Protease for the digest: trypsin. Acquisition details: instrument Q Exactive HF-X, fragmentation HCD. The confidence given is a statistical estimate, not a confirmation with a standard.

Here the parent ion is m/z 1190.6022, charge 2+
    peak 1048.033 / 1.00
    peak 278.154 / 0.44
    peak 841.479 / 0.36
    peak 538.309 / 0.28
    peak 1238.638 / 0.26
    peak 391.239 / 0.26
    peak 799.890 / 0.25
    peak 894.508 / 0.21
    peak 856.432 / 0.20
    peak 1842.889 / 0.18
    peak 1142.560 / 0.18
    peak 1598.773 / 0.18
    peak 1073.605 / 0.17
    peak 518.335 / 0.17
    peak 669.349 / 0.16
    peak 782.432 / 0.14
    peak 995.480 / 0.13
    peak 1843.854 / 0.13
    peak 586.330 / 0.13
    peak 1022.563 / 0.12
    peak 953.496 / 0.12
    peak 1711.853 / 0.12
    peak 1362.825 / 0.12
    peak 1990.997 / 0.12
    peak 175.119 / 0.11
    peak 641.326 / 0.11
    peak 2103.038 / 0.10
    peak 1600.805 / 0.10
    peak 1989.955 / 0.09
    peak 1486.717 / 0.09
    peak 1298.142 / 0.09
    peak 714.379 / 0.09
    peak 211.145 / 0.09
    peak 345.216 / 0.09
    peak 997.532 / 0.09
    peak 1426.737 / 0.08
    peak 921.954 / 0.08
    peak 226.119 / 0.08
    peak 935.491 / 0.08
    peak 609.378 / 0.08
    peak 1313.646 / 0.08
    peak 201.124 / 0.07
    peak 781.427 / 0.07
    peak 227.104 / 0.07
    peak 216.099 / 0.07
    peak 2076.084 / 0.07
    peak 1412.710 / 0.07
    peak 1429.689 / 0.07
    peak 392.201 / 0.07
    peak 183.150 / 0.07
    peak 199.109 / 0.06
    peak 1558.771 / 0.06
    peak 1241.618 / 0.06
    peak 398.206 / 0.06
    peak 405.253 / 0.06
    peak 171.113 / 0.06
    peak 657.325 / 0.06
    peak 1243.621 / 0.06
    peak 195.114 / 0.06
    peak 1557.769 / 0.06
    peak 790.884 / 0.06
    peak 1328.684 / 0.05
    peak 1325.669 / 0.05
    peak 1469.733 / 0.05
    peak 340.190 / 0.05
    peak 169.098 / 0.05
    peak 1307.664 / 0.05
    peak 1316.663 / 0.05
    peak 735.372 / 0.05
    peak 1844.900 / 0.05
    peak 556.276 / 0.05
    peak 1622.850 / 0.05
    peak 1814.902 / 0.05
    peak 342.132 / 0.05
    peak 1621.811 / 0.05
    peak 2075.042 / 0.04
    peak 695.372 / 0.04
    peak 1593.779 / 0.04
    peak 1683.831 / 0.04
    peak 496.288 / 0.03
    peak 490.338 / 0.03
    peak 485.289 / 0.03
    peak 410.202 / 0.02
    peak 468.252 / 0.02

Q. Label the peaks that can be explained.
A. 278.154 is y2 +MK, 391.239 is y3 +L, 538.309 is y4 +F, 669.349 is y5 +M, 782.432 is y6 +L, 1142.560 is y10, 1429.689 is y13 +ATD, 1486.717 is y14 +G, 1048.033 is y19^2, 171.113 is b2 +GL, 781.427 is b7, 894.508 is b8 +I, 1022.563 is b10 +GA, 1238.638 is b12 +TD, 1325.669 is b13 +S, 1412.710 is b14 +S, 1469.733 is b15 +G, 735.372 is b15^2, 1598.773 is b16 +E, 799.890 is b16^2, 1711.853 is b17 +L, 856.432 is b17^2, 1842.889 is b18 +M, 921.954 is b18^2, 1989.955 is b19 +F, 995.480 is b19^2, 2103.038 is b20 +L, 1307.664 is b13-H2O, 790.884 is b16-H2O^2, 1814.902 is a18, 2075.042 is a20, 199.109 is internal PE-CO, 227.104 is internal PE, 342.132 is internal DPE, 392.201 is internal LMF, 496.288 is internal PERI, 609.378 is internal PERII

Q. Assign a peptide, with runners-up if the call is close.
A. GLDPERIIGATDSSGELMFLMK
Confidence in the match: 99%
Alternatives: none

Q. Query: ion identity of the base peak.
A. Peak at m/z 1048.033, assigned y19^2: the last 19 residues (PERIIGATDSSGELMFLMK), charge 2+.

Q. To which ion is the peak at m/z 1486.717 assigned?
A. The m/z 1486.717 peak is y14, meaning the last 14 residues (GATDSSGELMFLMK), charge 1+.